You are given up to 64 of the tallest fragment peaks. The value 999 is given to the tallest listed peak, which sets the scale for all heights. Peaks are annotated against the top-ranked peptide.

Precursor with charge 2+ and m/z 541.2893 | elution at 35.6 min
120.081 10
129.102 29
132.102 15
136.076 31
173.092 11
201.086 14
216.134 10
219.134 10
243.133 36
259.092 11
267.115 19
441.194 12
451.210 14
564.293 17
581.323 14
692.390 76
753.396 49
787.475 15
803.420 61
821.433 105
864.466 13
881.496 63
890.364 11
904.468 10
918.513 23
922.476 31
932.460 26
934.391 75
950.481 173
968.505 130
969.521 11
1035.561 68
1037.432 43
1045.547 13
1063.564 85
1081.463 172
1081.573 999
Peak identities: [(132.102, "y1"), (787.475, "y6"), (918.513, "y7"), (451.210, "b3"), (564.293, "b4"), (692.390, "b5"), (821.433, "b6"), (950.481, "b7"), (243.133, "y2-H2O"), (803.420, "b6-H2O"), (932.460, "b7-H2O"), (267.115, "a2"), (922.476, "a7"), (1081.573, "precursor"), (136.076, "immonium Y")]
Top candidate: YMRLKEEL
ID confidence: very high
Chemical formula: C48H80N12O14S; Calculated mass: 1080.5638 Da; Mass error: +0.3 ppm; Share of listed intensity explained: 65%; Bonds covered: 7 of 7; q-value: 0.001; Source protein: von Willebrand factor A domain-containing protein 8 (VWA8, A3KMH1); Neutral mass: 1080.564 Da; Order not shown by the fragments: none

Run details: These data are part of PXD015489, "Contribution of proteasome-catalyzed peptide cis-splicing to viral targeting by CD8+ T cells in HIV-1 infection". Taxon: Homo sapiens. Take into account that no protease digestion was applied to these peptides. The instrument used was Orbitrap Fusion Lumos.